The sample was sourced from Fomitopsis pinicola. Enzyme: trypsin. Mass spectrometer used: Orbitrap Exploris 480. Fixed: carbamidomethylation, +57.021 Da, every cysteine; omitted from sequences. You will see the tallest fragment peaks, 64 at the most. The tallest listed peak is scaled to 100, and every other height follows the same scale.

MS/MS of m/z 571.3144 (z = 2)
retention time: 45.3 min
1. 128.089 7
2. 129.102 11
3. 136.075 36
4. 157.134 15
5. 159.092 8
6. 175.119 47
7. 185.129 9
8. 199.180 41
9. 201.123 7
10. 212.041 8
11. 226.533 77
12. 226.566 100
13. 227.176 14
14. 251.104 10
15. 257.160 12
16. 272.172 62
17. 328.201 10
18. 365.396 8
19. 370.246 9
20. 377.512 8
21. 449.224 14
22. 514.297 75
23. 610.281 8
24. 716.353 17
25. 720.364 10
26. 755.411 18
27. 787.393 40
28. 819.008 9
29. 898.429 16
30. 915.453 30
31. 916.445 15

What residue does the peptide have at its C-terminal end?
R, that is, arginine.

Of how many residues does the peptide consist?
Length: 10 residues.

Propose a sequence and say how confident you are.
* LLQASDPLER [near certain]

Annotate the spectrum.
  514.297 y4
  175.119 y1
  199.180 a2
  787.393 y7
  915.453 y8
  716.353 y6
  898.429 y8-NH3
  227.176 b2
  449.224 y8-H2O++

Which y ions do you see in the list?
y1, y4, y6, y7 and y8.

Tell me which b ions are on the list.
b2.

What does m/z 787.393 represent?
m/z 787.393 = y7; the last 7 residues (ASDPLER), charge 1+.